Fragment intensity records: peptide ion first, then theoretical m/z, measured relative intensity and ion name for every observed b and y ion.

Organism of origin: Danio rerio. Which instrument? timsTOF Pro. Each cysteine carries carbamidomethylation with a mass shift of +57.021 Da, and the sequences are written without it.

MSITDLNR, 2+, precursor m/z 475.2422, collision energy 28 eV
(219.080 m/z, 0.06) b2; (289.162 m/z, 0.12) y2; (332.164 m/z, 0.08) b3; (402.246 m/z, 0.15) y3; (433.212 m/z, 0.09) b4;
(517.273 m/z, 0.27) y4; (618.321 m/z, 1.00) y5; (731.405 m/z, 0.28) y6; (818.437 m/z, 0.39) y7

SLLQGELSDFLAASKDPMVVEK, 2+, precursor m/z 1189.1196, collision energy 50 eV
(276.155 m/z, 0.53) y2; (314.207 m/z, 0.11) b3; (375.224 m/z, 0.90) y3; (442.266 m/z, 0.21) b4; (474.292 m/z, 0.88) y4;
(499.287 m/z, 0.26) b5; (605.333 m/z, 0.10) y5; (628.330 m/z, 0.53) b6; (702.385 m/z, 1.00) y6; (741.414 m/z, 0.44) b7;
(817.412 m/z, 0.10) y7; (828.446 m/z, 0.42) b8; (943.473 m/z, 0.11) b9; (945.507 m/z, 0.53) y8; (1032.539 m/z, 0.60) y9;
(1090.542 m/z, 0.11) b10; (1103.577 m/z, 0.29) y10; (1174.614 m/z, 0.54) y11; (1203.626 m/z, 0.10) b11; (1274.663 m/z, 0.29) b12;
(1287.698 m/z, 0.28) y12; (1345.700 m/z, 0.11) b13; (1549.793 m/z, 0.11) y14

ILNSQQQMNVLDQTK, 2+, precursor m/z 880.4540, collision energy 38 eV
(227.175 m/z, 0.34) b2; (248.160 m/z, 0.21) y2; (341.218 m/z, 0.47) b3; (376.219 m/z, 0.24) y3; (428.250 m/z, 0.29) b4;
(491.246 m/z, 1.00) y4; (556.309 m/z, 0.25) b5; (604.330 m/z, 0.90) y5; (684.367 m/z, 0.38) b6; (703.398 m/z, 0.58) y6;
(812.426 m/z, 0.09) b7; (817.441 m/z, 0.40) y7; (943.467 m/z, 0.08) b8; (948.482 m/z, 0.08) y8; (1057.510 m/z, 0.26) b9;
(1076.541 m/z, 0.19) y9; (1204.599 m/z, 0.55) y10; (1269.662 m/z, 0.09) b11; (1332.658 m/z, 0.22) y11; (1384.689 m/z, 0.16) b12;
(1419.690 m/z, 0.08) y12

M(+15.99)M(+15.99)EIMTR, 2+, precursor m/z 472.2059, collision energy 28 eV
(276.167 m/z, 0.19) y2; (295.078 m/z, 0.12) b2; (407.207 m/z, 0.97) y3; (424.121 m/z, 0.32) b3; (520.291 m/z, 1.00) y4;
(537.205 m/z, 0.26) b4; (649.334 m/z, 0.46) y5; (796.369 m/z, 0.11) y6

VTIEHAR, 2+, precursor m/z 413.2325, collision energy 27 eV
(246.156 m/z, 0.27) y2; (383.215 m/z, 1.00) y3; (512.258 m/z, 0.44) y4; (625.342 m/z, 0.19) y5; (726.389 m/z, 0.12) y6

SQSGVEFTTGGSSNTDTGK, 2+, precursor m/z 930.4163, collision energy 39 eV
(204.134 m/z, 0.36) y2; (303.130 m/z, 0.63) b3; (305.182 m/z, 0.26) y3; (360.151 m/z, 0.41) b4; (420.209 m/z, 0.68) y4;
(459.220 m/z, 1.00) b5; (521.257 m/z, 0.35) y5; (588.262 m/z, 0.62) b6; (635.299 m/z, 0.51) y6; (722.332 m/z, 0.44) y7;
(735.331 m/z, 0.63) b7; (809.364 m/z, 0.46) y8; (836.378 m/z, 0.28) b8; (866.385 m/z, 0.57) y9; (923.406 m/z, 0.56) y10;
(937.426 m/z, 0.10) b9; (994.448 m/z, 0.23) b10; (1024.454 m/z, 0.25) y11; (1125.502 m/z, 0.27) y12; (1138.501 m/z, 0.13) b12;
(1272.570 m/z, 0.20) y13; (1339.576 m/z, 0.10) b14; (1401.613 m/z, 0.23) y14; (1555.651 m/z, 0.19) b16; (1644.735 m/z, 0.09) y17

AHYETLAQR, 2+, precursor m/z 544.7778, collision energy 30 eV
(209.103 m/z, 0.02) b2; (303.178 m/z, 0.06) y2; (372.167 m/z, 0.21) b3; (374.215 m/z, 0.13) y3; (487.299 m/z, 0.18) y4;
(501.209 m/z, 0.03) b4; (588.346 m/z, 0.23) y5; (602.257 m/z, 0.07) b5; (715.341 m/z, 0.07) b6; (717.389 m/z, 0.37) y6;
(786.378 m/z, 0.07) b7; (880.452 m/z, 1.00) y7; (914.437 m/z, 0.01) b8; (1017.511 m/z, 0.01) y8

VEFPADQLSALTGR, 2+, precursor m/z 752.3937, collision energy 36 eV
(229.118 m/z, 0.14) b2; (232.140 m/z, 0.15) y2; (333.188 m/z, 0.33) y3; (376.187 m/z, 0.32) b3; (446.272 m/z, 0.49) y4;
(473.239 m/z, 0.24) b4; (517.309 m/z, 0.56) y5; (544.277 m/z, 0.06) b5; (604.341 m/z, 1.00) y6; (659.304 m/z, 0.07) b6;
(717.425 m/z, 0.53) y7; (787.362 m/z, 0.30) b7; (845.484 m/z, 0.39) y8; (900.446 m/z, 0.09) b8; (960.511 m/z, 0.36) y9;
(1031.548 m/z, 0.41) y10; (1058.515 m/z, 0.14) b10; (1128.601 m/z, 0.43) y11; (1275.669 m/z, 0.07) y12

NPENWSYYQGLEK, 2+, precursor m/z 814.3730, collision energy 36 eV
(276.155 m/z, 0.73) y2; (341.146 m/z, 0.74) b3; (389.239 m/z, 0.64) y3; (446.261 m/z, 1.00) y4; (455.188 m/z, 0.47) b4;
(574.320 m/z, 0.53) y5; (641.268 m/z, 0.62) b5; (728.300 m/z, 0.29) b6; (737.383 m/z, 0.48) y6; (891.363 m/z, 0.62) b7;
(900.446 m/z, 0.48) y7; (987.478 m/z, 0.58) y8; (1173.557 m/z, 0.38) y9; (1287.600 m/z, 0.56) y10; (1416.643 m/z, 0.12) y11

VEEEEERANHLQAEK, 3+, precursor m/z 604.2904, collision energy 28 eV
(229.118 m/z, 0.10) b2; (347.193 m/z, 0.08) y3; (358.161 m/z, 0.15) b3; (363.201 m/z, 0.23) y6 2+; (475.251 m/z, 0.20) y4;
(533.791 m/z, 0.18) y9 2+; (588.335 m/z, 0.22) y5; (598.313 m/z, 0.20) y10 2+; (612.268 m/z, 0.13) b10 2+; (616.246 m/z, 0.06) b5;
(662.834 m/z, 0.29) y11 2+; (668.810 m/z, 0.15) b11 2+; (725.394 m/z, 0.15) y6; (727.355 m/z, 0.39) y12 2+; (732.839 m/z, 0.19) b12 2+;
(768.358 m/z, 0.05) b13 2+; (791.876 m/z, 0.82) y13 2+; (856.398 m/z, 1.00) y14 2+